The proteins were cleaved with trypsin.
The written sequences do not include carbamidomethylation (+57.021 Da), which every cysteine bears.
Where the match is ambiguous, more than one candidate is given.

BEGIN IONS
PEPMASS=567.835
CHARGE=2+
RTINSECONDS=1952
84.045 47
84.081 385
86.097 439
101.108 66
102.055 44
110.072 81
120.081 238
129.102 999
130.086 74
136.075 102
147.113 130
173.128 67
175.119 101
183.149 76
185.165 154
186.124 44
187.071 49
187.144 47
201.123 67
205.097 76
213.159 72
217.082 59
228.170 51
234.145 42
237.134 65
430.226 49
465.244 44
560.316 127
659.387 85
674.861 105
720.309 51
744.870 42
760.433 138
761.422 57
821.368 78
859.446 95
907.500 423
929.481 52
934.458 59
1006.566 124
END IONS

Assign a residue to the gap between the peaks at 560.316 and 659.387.
That is a gap of 99.071, so it matches valine (V) (residue mass 99.068).

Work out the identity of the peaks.
175.119 [y1 +R], 560.316 [y5], 659.387 [y6 +V], 907.500 [y8 +FT], 1006.566 [y9 +V], 228.170 [b2 +KV], 760.433 [b7], 101.108 [a1], 84.045 [imm(Q-17)], 84.081 [imm(K-17)], 120.081 [imm(F)]

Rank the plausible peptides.
KVFTVGQTVR, high

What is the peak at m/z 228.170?
m/z 228.170 is labelled b2, which refers to the first 2 residues (KV), charge 1+.

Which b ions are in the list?
b2 and b7.